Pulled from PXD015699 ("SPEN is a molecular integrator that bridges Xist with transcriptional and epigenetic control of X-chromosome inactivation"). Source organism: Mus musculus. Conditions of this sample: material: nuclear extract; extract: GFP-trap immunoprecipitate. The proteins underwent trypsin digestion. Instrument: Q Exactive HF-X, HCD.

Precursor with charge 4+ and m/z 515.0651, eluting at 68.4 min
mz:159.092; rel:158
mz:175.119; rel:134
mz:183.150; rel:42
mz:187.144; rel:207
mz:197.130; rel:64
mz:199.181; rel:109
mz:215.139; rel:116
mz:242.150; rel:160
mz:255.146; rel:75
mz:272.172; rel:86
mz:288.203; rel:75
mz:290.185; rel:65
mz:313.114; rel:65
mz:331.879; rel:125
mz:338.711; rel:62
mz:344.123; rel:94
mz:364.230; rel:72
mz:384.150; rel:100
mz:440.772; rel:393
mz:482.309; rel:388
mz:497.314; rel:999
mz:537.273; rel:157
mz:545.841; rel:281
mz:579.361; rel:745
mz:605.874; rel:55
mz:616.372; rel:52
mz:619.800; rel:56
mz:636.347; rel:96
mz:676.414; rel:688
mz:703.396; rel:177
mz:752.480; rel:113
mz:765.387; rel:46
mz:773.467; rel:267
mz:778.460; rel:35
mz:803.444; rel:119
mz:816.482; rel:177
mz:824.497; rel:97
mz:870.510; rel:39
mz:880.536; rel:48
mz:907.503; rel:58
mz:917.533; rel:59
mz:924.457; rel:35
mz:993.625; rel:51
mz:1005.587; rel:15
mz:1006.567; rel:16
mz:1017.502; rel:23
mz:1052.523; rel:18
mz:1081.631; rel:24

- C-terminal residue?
  Arginine, R.

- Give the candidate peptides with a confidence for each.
  1) LQQLALGRLPPPPPPPLPR: 0.99

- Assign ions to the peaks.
  175.119 = y1, 242.150 = b2, 255.146 = y2-NH3, 272.172 = y2, 290.185 = y5++, 338.711 = y6++, 440.772 = b8++, 482.309 = y4, 497.314 = b9++, 545.841 = b10++, 579.361 = y5, 676.414 = y6, 773.467 = y7, 880.536 = b8, 993.625 = b9
Probable co-eluting peptide: LGFHLPLEVAYQR (3+), giving 636.347 = y5, 765.387 = y6, 778.460 = b7, 907.503 = b8, 1006.567 = b9